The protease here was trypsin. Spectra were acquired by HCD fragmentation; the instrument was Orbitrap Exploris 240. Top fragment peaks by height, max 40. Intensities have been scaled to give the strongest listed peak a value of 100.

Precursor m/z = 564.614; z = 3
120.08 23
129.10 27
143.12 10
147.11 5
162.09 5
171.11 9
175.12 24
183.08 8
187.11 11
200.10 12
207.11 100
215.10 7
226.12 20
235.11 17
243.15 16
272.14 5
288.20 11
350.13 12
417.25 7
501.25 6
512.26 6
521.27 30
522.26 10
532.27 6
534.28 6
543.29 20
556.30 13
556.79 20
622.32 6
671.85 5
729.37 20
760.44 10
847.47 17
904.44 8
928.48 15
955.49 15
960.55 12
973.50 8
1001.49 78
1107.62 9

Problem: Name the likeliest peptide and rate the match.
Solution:
- SFDVNKPGSEVDEIR: very strong

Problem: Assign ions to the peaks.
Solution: a2+ = 207.11 | y9+ = 1001.49 | y1+ = 175.12 | immonium F = 120.08 | y13++ = 729.37 | b2+ = 235.11 | int NK = 243.15 | b3+ = 350.13 | int DV-CO = 187.11 | y2+ = 288.20 | y8+ = 904.44 | y3+ = 417.25 | int DV = 215.10 | y11++ = 622.32 | y9++ = 501.25 | y4+ = 532.27 | y12++ = 671.85